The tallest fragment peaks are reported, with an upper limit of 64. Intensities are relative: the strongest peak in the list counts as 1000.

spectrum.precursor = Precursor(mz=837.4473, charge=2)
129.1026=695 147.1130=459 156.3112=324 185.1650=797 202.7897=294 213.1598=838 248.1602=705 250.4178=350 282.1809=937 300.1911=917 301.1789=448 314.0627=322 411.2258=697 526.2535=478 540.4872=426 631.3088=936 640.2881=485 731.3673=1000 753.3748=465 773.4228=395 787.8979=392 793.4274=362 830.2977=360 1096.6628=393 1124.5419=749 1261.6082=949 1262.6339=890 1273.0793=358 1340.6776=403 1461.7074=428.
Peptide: VISIHQDKLNDYTK
ID confidence: 99%
Error: +1.0 ppm; Explained intensity: 71%; Bond coverage: 12 of 13; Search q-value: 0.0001; Source protein: Nephrocystin 3-like N-terminal domain-containing protein (ASPBRDRAFT_211648, A0A1L9U3L0); Protein's organism: Aspergillus brasiliensis; Neutral mass: 1672.880 Da; Order taken from the database: Q6-D7
Fragment assignments:
y1-H2O: 129.1026
y1: 147.1130
a2: 185.1650
b2: 213.1598
y2: 248.1602
b3-H2O: 282.1809
b3: 300.1911
y3: 411.2258
y4: 526.2535
y10^2: 631.3088
y5: 640.2881
y12^2: 731.3673
y6: 753.3748
y13^2: 787.8979
b7: 793.4274
y9: 1124.5419
y10: 1261.6082
y12: 1461.7074

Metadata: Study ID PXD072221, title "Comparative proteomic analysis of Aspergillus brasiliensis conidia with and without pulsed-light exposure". The sample was prepared from Aspergillus brasiliensis CBS 101740. Sample conditions: strain: CBS 101740; material: conidia; treatment: untreated control; dose: 0 J/cm2. Cleavage enzyme: trypsin. The experiment used Q Exactive HF as its mass spectrometer.